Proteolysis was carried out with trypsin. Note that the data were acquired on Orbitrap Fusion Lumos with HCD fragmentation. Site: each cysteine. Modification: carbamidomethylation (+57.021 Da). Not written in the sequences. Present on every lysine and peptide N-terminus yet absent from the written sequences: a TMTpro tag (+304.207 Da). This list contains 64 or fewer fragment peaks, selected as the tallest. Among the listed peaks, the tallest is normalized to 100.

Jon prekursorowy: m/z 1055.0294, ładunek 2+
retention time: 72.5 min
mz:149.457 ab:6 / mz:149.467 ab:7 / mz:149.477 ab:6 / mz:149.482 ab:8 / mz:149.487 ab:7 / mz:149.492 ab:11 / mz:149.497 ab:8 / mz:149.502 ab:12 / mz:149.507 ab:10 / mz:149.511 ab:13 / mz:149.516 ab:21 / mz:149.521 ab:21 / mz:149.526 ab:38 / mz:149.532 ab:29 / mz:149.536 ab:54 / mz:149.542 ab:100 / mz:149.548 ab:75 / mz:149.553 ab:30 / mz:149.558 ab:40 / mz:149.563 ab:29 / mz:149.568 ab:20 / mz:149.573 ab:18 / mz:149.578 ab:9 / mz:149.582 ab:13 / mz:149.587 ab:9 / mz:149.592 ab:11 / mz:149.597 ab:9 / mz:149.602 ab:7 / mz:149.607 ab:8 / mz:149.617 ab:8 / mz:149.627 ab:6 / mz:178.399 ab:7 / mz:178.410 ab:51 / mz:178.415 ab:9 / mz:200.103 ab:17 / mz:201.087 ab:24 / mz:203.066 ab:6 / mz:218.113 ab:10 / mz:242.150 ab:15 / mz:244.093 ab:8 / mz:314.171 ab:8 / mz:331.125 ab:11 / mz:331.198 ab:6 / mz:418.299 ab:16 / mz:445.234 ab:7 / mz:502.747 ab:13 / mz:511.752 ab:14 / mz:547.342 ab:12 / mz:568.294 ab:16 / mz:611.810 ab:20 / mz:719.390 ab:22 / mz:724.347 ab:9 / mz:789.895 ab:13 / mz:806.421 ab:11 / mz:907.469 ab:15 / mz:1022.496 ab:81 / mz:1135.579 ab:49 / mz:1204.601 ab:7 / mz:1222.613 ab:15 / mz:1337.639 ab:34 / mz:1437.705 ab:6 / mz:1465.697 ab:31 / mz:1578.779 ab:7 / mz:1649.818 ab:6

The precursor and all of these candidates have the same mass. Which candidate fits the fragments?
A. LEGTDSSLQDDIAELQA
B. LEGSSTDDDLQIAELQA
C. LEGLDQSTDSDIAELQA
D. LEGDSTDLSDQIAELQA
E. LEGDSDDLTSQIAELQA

D, namely LEGDSTDLSDQIAELQA.

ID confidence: almost certain
Identified fragments: 218.113 y2, 331.198 y3, 418.299 b1, 547.342 b2, 719.390 b4, 806.421 b5, 907.469 b6, 1022.496 b7, 1135.579 b8, 1222.613 b9, 1337.639 b10, 1465.697 b11, 1578.779 b12, 1649.818 b13, 200.103 y2-H2O, 201.087 y2-NH3, 314.171 y3-NH3, 1204.601 b9-H2O, 1437.705 a11, 331.125 SDQ internal